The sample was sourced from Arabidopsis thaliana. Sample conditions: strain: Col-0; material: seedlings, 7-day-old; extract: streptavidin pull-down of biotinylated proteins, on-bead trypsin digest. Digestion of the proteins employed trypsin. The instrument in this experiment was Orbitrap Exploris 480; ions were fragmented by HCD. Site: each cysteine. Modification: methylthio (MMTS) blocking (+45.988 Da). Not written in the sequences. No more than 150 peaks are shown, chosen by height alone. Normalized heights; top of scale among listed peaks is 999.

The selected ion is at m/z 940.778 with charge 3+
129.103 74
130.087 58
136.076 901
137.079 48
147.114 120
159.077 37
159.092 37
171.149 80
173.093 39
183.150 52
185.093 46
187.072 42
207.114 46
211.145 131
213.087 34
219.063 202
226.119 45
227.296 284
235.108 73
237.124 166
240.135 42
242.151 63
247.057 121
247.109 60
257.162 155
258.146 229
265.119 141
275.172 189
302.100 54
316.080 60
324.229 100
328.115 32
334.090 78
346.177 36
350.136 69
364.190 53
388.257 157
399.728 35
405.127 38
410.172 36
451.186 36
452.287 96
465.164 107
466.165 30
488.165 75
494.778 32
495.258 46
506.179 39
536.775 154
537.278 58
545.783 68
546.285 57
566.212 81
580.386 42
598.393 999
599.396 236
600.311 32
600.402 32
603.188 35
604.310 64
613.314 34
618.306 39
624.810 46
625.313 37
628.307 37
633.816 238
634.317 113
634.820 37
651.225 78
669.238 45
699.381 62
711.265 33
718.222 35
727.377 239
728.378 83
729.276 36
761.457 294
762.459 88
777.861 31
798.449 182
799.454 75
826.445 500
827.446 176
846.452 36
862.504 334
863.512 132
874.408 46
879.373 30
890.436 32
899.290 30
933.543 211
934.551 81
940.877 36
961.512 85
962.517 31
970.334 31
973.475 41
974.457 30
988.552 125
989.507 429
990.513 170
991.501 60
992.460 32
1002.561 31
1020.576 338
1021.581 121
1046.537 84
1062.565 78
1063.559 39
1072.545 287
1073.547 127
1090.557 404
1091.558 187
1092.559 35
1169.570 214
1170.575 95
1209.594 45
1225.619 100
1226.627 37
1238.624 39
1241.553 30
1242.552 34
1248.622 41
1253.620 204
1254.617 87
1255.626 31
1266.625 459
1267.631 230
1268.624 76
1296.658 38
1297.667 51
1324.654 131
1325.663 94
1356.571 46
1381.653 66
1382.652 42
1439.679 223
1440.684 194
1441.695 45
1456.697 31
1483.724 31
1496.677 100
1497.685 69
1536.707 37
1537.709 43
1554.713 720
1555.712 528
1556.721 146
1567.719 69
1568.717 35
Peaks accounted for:
* 129.103 = y1-H2O+
* 130.087 = y1-NH3+
* 136.076 = immonium Y
* 137.079 = immonium Y M+1
* 147.114 = y1+
* 159.077 = internal SA
* 171.149 = a2+
* 173.093 = internal AT
* 183.150 = internal PL-CO
* 185.093 = internal DP-CO
* 187.072 = internal AD
* 207.114 = internal YA-CO
* 211.145 = internal PL
* 213.087 = internal DP
* 219.063 = internal PC-CO
* 235.108 = internal YA
* 237.124 = internal YT-CO
* 242.151 = internal IQ
* 247.057 = internal PC
* 247.109 = internal YT-H2O
* 257.162 = y2-H2O+
* 258.146 = y2-NH3+
* 265.119 = internal YT
* 275.172 = y2+
* 302.100 = internal ADD
* 316.080 = internal PCS-H2O
* 324.229 = internal PLI
* 328.115 = internal DDP
* 334.090 = internal PCS
* 350.136 = internal YAD
* 364.190 = b6++
* 388.257 = y3+
* 405.127 = internal PCSA
* 451.186 = internal TYAD
* 452.287 = internal PLIQ
* 465.164 = internal YADD
* 466.165 = internal YADD M+1
* 495.258 = b8++
* 506.179 = internal PCSAT
* 536.775 = b9-H2O++
* 537.278 = b9-H2O++ M+1
* 545.783 = b9++
* 546.285 = b9++ M+1
* 598.393 = y5+
* 599.396 = y5+ M+1
* 600.402 = y5+ M+2
* 618.306 = b10-H2O++
* 624.810 = y11-H2O++
* 625.313 = y11-H2O++ M+1
* 633.816 = y11++
* 634.317 = y11++ M+1
* 634.820 = y11++ M+2
* 669.238 = internal PCSATY
* 699.381 = a6+
* 727.377 = b6+
* 728.378 = b6+ M+1
* 761.457 = y6+
* 762.459 = y6+ M+1
* 777.861 = b13++
* 798.449 = a7+
* 799.454 = a7+ M+1
* 826.445 = b7+
* 827.446 = b7+ M+1
* 862.504 = y7+
* 863.512 = y7+ M+1
* 933.543 = y8+
* 934.551 = y8+ M+1
* 961.512 = a8+
* 962.517 = a8+ M+1
* 989.507 = b8+
* 990.513 = b8+ M+1
* 1002.561 = y9-H2O+
* 1020.576 = y9+
* 1021.581 = y9+ M+1
* 1062.565 = a9+
* 1063.559 = a9+ M+1
* 1072.545 = b9-H2O+
* 1073.547 = b9-H2O+ M+1
* 1090.557 = b9+
* 1091.558 = b9+ M+1
* 1092.559 = b9+ M+2
* 1169.570 = y10+
* 1170.575 = y10+ M+1
* 1225.619 = a10+
* 1226.627 = a10+ M+1
* 1248.622 = y11-H2O+
* 1253.620 = b10+
* 1254.617 = b10+ M+1
* 1255.626 = b10+ M+2
* 1266.625 = y11+
* 1267.631 = y11+ M+1
* 1268.624 = y11+ M+2
* 1296.658 = a11+
* 1297.667 = a11+ M+1
* 1324.654 = b11+
* 1325.663 = b11+ M+1
* 1381.653 = y12+
* 1382.652 = y12+ M+1
* 1439.679 = b12+
* 1440.684 = b12+ M+1
* 1441.695 = b12+ M+2
* 1496.677 = y13+
* 1497.685 = y13+ M+1
* 1536.707 = b13-H2O+
* 1537.709 = b13-H2O+ M+1
* 1554.713 = b13+
* 1555.712 = b13+ M+1
* 1556.721 = b13+ M+2
* 1567.719 = y14+
* 1568.717 = y14+ M+1
Best match: VVDREQVYTYADDPCSATYPLIQK [0.99]
PTMs: only the fixed ones
Elemental formula: C124H190N30O41S2
Share of listed intensity explained: 88%
Observed mass: 2819.312 Da